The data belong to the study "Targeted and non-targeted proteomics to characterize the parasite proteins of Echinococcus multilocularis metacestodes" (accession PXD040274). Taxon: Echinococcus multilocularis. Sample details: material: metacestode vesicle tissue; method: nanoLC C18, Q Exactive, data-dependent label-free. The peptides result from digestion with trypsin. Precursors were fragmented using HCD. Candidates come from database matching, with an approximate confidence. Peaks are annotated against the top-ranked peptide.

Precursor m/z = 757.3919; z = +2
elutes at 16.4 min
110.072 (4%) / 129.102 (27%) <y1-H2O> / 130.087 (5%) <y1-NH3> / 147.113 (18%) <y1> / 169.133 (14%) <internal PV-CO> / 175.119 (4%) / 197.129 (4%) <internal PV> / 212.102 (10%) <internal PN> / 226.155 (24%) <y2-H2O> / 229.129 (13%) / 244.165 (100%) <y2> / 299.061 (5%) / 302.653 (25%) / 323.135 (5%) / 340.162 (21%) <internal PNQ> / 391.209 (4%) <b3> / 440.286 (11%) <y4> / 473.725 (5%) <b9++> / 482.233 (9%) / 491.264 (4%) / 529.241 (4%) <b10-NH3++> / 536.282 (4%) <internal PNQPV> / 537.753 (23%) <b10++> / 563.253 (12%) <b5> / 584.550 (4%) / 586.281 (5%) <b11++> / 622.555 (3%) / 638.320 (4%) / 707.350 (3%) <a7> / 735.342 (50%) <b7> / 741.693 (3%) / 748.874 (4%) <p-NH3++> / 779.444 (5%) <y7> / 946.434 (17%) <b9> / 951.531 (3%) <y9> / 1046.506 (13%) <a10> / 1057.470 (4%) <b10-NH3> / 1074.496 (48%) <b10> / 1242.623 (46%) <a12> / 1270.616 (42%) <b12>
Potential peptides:
* AYRGDTAPNQPVPK - 99%
Mods: none | Elemental formula: C66H104N20O21 | Precursor mass error: +0.5 ppm | Bonds covered: 8 of 13 | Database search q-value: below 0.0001